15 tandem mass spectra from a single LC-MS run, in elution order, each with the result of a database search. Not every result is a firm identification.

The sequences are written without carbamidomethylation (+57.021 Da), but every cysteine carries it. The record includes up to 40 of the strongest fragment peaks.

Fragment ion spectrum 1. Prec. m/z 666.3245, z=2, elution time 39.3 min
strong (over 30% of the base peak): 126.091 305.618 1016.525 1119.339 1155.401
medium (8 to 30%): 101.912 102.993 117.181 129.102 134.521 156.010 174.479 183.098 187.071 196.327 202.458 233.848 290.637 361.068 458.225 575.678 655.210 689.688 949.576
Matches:
1. DAQEK[Acetyl]LEQAEK picked at isotope +1 (confidence 55%)
Peaks accounted for:
1016.525: y8
126.091: imm(K(ac)-NH3)
458.225: y4-NH3
129.102: y1-H2O
187.071: b2

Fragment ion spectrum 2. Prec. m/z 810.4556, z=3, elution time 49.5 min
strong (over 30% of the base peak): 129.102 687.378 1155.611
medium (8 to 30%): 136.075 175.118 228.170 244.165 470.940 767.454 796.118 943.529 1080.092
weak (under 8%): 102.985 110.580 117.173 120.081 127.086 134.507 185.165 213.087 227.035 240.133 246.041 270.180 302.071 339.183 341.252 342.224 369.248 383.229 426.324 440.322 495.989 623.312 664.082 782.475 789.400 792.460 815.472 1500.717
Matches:
1. VKIVTVK[Acetyl]TQAYPDQKPGTSGLR picked at isotope +1 (confidence 90%)
PTMs: acetylation on K7; Matched intensity: 54%; Order taken from the database: V1-K2, T5-Y11, P12-D13, P16-L21
Peaks accounted for:
1155.611: y11
687.378: y7
228.170: b2
136.075: imm(Y)
943.529: y9
175.118: y1
341.252: b3
815.472: y8
623.312: PDQKPG internal
440.322: b4
270.180: VK[Acetyl] internal
213.087: PD internal

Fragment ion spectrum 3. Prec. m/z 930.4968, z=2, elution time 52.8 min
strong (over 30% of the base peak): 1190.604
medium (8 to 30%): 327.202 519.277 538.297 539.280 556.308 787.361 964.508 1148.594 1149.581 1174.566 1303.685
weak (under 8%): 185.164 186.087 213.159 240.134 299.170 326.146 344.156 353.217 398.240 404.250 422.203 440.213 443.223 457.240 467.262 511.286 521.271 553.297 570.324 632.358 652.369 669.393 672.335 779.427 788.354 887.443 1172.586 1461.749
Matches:
1. VLNASAIPEGQFIDSK[Acetyl]K picked at isotope +1 (confidence 95%)
PTMs: acetylation on K16; Matched intensity: 68%; Order taken from the database: V1-L2, S5-A6, P8-E9, G10-Q11, S15-K17
Peaks accounted for:
1190.604: y10
538.297: b6-H2O
556.308: b6
327.202: b3
539.280: b6-NH3
1303.685: y11
964.508: y8
519.277: y4
213.159: b2
1172.586: y10-H2O
185.164: a2
186.087: NA internal
344.156: NASA internal
467.262: b5-H2O
779.427: y6
652.369: b7-NH3
672.335: PEGQFI internal
398.240: b4
299.170: LNA internal
404.250: y3
1461.749: y13
632.358: y5
669.393: b7

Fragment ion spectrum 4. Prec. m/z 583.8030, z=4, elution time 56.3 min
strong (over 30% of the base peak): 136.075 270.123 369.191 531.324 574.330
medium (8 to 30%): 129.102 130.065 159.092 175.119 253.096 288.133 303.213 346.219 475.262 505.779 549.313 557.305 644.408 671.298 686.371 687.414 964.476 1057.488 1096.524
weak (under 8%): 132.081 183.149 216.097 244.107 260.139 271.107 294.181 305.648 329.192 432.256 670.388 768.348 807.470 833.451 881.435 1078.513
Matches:
1. WTVPEK[Acetyl]DGGSPITNYIVEKR picked at isotope +1 (confidence 85%)
PTMs: acetylation on K6; Matched intensity: 43%; Order taken from the database: W1-T2, V3-N14
Peaks accounted for:
136.075: imm(Y)
531.324: y4
270.123: b2-H2O
369.191: b3-H2O
644.408: y5
159.092: imm(W)
288.133: b2
175.119: y1
303.213: y2
432.256: y3
216.097: TN internal
807.470: y6
260.139: a2

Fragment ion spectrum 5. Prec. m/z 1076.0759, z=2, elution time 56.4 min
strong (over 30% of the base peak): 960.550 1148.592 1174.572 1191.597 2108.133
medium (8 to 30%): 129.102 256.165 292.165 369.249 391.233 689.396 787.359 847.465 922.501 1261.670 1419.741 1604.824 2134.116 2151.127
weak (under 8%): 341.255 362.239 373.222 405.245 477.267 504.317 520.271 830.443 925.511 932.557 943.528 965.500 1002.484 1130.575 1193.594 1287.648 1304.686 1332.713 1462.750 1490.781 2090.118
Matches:
1. YKVLNASAIPEGQFIDSK[Carbamyl]K (confidence 75%)
Peaks accounted for:
960.550: b9
1174.572: y10-NH3
1191.597: y10
129.102: y1-H2O
292.165: b2
391.233: b3
847.465: b8
2151.127: precursor
689.396: b6
504.317: b4
405.245: y3
373.222: b3-H2O
943.528: b9-NH3
520.271: y4
1462.750: y13
830.443: b8-NH3
932.557: a9
1304.686: y11
1287.648: y11-NH3
341.255: KVL internal
965.500: y8

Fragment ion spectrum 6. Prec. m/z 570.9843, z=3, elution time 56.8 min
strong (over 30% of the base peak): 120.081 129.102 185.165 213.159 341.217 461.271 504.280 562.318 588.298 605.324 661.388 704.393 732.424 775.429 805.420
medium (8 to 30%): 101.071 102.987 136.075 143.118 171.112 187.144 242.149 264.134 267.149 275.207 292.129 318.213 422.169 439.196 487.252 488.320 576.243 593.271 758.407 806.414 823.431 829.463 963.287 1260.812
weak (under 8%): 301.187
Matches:
1. VIQYFATIAVTGEK[Carbamyl]K (confidence 85%)
PTMs: carbamylation on K14; Matched intensity: 72%; Order taken from the database: V1-I2, F5-T7, T11-E13, K14-K15
Peaks accounted for:
605.324: y5
185.165: a2
120.081: imm(F)
504.280: b4
775.429: y7
588.298: y5-NH3
704.393: y6
341.217: b3
805.420: b7-H2O
213.159: b2
129.102: y1-H2O
318.213: y2
101.071: imm(Q)
242.149: IQ internal
143.118: AV-CO internal
758.407: y7-NH3
823.431: b7
264.134: QY-CO internal
439.196: QYF internal
806.414: b7-NH3
487.252: b4-NH3
292.129: QY internal
171.112: AV internal
136.075: imm(Y)
301.187: y2-NH3

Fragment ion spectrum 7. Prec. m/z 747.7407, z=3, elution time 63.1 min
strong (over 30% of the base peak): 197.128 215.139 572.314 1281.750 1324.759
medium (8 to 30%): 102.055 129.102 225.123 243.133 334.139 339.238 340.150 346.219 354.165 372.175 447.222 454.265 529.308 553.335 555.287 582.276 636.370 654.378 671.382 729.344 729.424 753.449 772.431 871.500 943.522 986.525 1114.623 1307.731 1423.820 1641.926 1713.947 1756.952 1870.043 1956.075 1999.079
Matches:
1. EIELDFAVPLKDVTVPEK[Carbamyl]R (confidence 90%)
PTMs: carbamylation on K18; Matched intensity: 77%; Order taken from the database: E1-I2, F6-A7, P9-L10, P16-E17, K18-R19
Peaks accounted for:
1324.759: y11
572.314: y4
215.139: a2
197.128: VP internal
772.431: y6
225.123: b2-H2O
1999.079: y17
334.139: DFA internal
986.525: y8
243.133: b2
354.165: b3-H2O
1756.952: y15
454.265: PLKD internal
582.276: b5-H2O
555.287: y4-NH3
1307.731: y11-NH3
1641.926: y14
102.055: a1
1870.043: y16
654.378: PLKDVT internal
1423.820: y12
871.500: y7
671.382: y5
346.219: y2
372.175: b3
1114.623: y9
339.238: PLK internal
553.335: PLKDV internal
447.222: LDFA internal
729.344: b6-H2O

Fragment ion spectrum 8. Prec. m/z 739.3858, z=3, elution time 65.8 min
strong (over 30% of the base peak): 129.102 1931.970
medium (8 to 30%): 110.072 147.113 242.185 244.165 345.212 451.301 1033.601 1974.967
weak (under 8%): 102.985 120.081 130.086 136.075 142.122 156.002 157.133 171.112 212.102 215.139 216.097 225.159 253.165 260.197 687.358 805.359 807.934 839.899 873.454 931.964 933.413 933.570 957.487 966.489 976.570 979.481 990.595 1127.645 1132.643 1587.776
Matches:
1. LK[Acetyl]GEMMDLQHGSLFLKTPK picked at isotope +1 (confidence 90%)
PTMs: acetylation on K2; Matched intensity: 66%; Order taken from the database: L1-K2, M6-Q9, S12-K16
Peaks accounted for:
129.102: y1-H2O
1931.970: y17
244.165: y2
110.072: imm(H)
147.113: y1
345.212: y3
990.595: y9
1127.645: y10
966.489: y17(2+)
957.487: y17-H2O(2+)
807.934: y14(2+)
120.081: imm(F)
130.086: y1-NH3
873.454: y15(2+)
933.570: y8
171.112: b3(2+)

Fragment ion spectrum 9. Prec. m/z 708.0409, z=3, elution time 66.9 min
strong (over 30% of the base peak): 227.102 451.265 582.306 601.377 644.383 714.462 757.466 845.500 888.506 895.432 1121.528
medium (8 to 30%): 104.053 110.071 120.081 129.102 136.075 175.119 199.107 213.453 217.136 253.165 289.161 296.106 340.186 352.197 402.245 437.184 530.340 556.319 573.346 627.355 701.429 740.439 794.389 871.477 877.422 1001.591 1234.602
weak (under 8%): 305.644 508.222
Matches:
1. TIHVMPDTPEIMLAK[Carbamyl]LNR (confidence 90%)
PTMs: carbamylation on K15; Matched intensity: 79%; Order taken from the database: T1-H3, P9-E10
Peaks accounted for:
1121.528: b10
644.383: y5
757.466: y6
888.506: y7
582.306: b5
451.265: b4
895.432: b8
227.102: PE internal
627.355: y5-NH3
573.346: y4
1234.602: b11
740.439: y6-NH3
877.422: b8-H2O
402.245: y3
352.197: b3
289.161: y2
871.477: y7-NH3
110.071: imm(H)
175.119: y1
340.186: b6(2+)
1001.591: y8
794.389: b7
104.053: imm(M)
199.107: TP internal
556.319: y4-NH3

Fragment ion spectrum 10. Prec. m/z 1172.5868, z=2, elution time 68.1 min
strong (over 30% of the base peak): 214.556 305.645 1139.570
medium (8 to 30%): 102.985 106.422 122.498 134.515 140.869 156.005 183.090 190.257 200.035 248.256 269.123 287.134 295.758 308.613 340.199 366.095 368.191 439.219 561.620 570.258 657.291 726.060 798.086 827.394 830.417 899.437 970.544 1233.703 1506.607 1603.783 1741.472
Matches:
1. GQTVQQVYNSVGALAK[Acetyl]SMYEK picked at isotope +1 (confidence 75%)
2. GQTVQQVYN[Deamidated]SVGALAK[Acetyl]SMYEK (confidence 10%)
Peaks accounted for (best match):
1139.570: y10
287.134: b3
657.291: y5
570.258: y4
827.394: y6
269.123: b3-H2O
368.191: b4-H2O
439.219: y3

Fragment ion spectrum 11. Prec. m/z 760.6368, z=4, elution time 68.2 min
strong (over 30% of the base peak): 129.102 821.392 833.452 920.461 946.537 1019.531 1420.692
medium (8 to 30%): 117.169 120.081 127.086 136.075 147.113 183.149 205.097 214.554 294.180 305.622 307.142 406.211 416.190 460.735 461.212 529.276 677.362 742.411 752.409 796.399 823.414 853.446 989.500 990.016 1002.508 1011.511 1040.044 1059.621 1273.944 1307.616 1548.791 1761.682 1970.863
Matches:
1. LMIEMDGTENKSK[Acetyl]FGANAILGVSLAVCK picked at isotope +1 (confidence 45%)
2. LMIEMDGTENK[Acetyl]SKFGANAILGVSLAVCK picked at isotope +1 (confidence 40%)
Peaks accounted for (best match):
946.537: y9
129.102: y1-H2O
833.452: y8
120.081: imm(F)
1059.621: y10
307.142: y2
677.362: y6
406.211: y3
147.113: y1

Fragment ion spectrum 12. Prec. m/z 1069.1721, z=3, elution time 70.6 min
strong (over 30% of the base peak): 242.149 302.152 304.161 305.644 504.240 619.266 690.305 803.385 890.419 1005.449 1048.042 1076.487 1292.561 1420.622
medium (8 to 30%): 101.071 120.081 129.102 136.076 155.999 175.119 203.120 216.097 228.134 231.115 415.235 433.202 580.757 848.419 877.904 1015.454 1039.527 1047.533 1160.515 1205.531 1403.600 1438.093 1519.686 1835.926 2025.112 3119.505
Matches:
1. MVALMQEK[Acetyl]N[Deamidated]DLQLQVQSEADSLADAEER picked at isotope +1 (confidence 40%)
2. MVALMQEK[Acetyl]NDLQLQVQSEADSLADAEER picked at isotope +2 (confidence 20%)
3. MVALMQEK[Acetyl]NDLQ[Deamidated]LQVQSEADSLADAEER picked at isotope +1 (confidence 10%)
4. MVALMQ[Deamidated]EK[Acetyl]NDLQLQVQSEADSLADAEER picked at isotope +1 (confidence 10%)
Peaks accounted for (best match):
1076.487: y10
1292.561: y12
504.240: y4
890.419: y8
1005.449: y9
803.385: b7
690.305: y6
302.152: b3
619.266: y5
242.149: LQ internal
304.161: y2
1420.622: y13
175.119: y1
1205.531: y11
231.115: b2
228.134: QV internal
203.120: a2
433.202: y3
101.071: imm(Q)
1403.600: y13-NH3
1519.686: y14
216.097: QS internal
415.235: b4

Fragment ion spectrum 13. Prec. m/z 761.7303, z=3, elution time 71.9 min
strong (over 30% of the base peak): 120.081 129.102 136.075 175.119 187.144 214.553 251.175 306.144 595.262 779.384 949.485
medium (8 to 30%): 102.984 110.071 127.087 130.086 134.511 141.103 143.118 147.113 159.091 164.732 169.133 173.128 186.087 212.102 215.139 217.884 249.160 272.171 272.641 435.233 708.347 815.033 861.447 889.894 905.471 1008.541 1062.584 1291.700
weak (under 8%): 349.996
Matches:
1. AAYLTSLNSADLLK[Acetyl]ALCYPR picked at isotope +1 (confidence 85%)
PTMs: acetylation on K14; Matched intensity: 52%; Order taken from the database: A1-Y3, L4-L12
Peaks accounted for:
136.075: imm(Y)
779.384: y6
949.485: y7
187.144: LT-CO internal
175.119: y1
595.262: y4
306.144: b3
215.139: LT internal
272.171: y2
708.347: y5
1062.584: y8
435.233: y3
143.118: imm(K(ac))

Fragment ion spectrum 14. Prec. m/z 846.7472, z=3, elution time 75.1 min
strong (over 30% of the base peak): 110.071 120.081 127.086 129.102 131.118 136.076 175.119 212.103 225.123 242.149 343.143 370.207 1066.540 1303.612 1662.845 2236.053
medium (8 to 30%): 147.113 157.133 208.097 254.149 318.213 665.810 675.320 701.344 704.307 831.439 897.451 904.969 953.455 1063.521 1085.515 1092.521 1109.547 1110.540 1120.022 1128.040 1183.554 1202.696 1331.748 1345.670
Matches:
1. LQQFFNHHMFVLEQEEYK[Acetyl]K picked at isotope +1 (confidence 65%)
2. LQQFFNHHMFVLEQ[Deamidated]EEYK[Acetyl]K (confidence 5%)
Peaks accounted for (best match):
129.102: y1-H2O
242.149: b2
110.071: imm(H)
136.076: imm(Y)
120.081: imm(F)
225.123: b2-NH3
370.207: b3
147.113: y1
1183.554: b9
665.810: b10(2+)

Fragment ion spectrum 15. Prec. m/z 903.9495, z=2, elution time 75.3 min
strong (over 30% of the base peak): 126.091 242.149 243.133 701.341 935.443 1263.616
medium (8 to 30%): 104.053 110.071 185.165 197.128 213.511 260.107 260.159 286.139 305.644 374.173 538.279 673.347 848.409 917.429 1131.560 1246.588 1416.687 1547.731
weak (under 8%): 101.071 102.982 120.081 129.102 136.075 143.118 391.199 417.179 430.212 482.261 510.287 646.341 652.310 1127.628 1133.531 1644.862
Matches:
1. VIGMHYFSPVDK[Acetyl]MQL (confidence 99%)
PTMs: acetylation on K12; Matched intensity: 78%; Order taken from the database: V1-H5, P9-V10, Q14-L15
Peaks accounted for:
126.091: imm(K(ac)-NH3)
935.443: b8
242.149: y2-H2O
243.133: y2-NH3
701.341: b6
917.429: b8-H2O
1246.588: b11
848.409: b7
260.107: MQ internal
1131.560: b10
260.159: y2
1416.687: b12
286.139: DK[Acetyl] internal
104.053: imm(M)
1547.731: b13
110.071: imm(H)
673.347: a6
538.279: b5
374.173: y3-NH3
185.165: a2
197.128: PV internal
482.261: PVDK[Acetyl] internal
120.081: imm(F)
101.071: imm(Q)
391.199: y3
510.287: a5
430.212: K[Acetyl]MQ internal
417.179: DK[Acetyl]M internal
143.118: imm(K(ac))
136.075: imm(Y)

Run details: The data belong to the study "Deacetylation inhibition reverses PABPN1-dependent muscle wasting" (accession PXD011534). Sample species: Mus musculus. The study asks how reduced PABPN1 levels cause muscle wasting by comparing proteome and acetylome of mouse muscles expressing shRNA against PABPN1 with control muscles. Acetylated peptides were enriched with anti-acetyl-lysine beads and analysed alongside total proteomes. Conditions of this sample: genotype: PABPN1 knockdown (shRNA); extract: acetyl-lysine peptide enrichment. Protease used: trypsin. MS/MS acquired on Q Exactive.